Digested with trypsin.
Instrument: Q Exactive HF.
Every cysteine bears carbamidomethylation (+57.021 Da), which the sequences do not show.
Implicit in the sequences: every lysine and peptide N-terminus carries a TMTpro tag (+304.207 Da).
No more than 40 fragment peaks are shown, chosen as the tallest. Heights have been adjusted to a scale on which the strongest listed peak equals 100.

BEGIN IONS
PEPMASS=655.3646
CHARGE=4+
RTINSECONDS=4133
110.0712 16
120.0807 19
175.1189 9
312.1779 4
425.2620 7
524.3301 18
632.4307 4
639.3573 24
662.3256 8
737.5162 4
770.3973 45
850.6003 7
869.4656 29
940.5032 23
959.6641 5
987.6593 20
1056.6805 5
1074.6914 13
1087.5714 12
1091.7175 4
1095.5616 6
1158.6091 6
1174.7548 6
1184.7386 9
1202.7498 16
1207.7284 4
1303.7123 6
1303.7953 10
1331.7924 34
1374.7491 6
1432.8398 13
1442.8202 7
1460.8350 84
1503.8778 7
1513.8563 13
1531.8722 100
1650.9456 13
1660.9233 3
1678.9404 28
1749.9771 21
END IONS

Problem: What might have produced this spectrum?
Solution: KIHSQEEAFAVMDVLHR
Conf.: very strong

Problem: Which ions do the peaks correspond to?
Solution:
* 110.0712 = immonium H
* 120.0807 = immonium F
* 175.1189 = y1
* 312.1779 = y2
* 425.2620 = y3
* 524.3301 = y4
* 639.3573 = y5
* 737.5162 = b1
* 770.3973 = y6
* 850.6003 = b2
* 869.4656 = y7
* 940.5032 = y8
* 959.6641 = a3
* 987.6593 = b3
* 1056.6805 = b4-H2O
* 1074.6914 = b4
* 1087.5714 = y9
* 1158.6091 = y10
* 1174.7548 = a5
* 1184.7386 = b5-H2O
* 1202.7498 = b5
* 1303.7953 = a6
* 1331.7924 = b6
* 1432.8398 = a7
* 1442.8202 = b7-H2O
* 1460.8350 = b7
* 1503.8778 = a8
* 1513.8563 = b8-H2O
* 1531.8722 = b8
* 1650.9456 = a9
* 1660.9233 = b9-H2O
* 1678.9404 = b9
* 1749.9771 = b10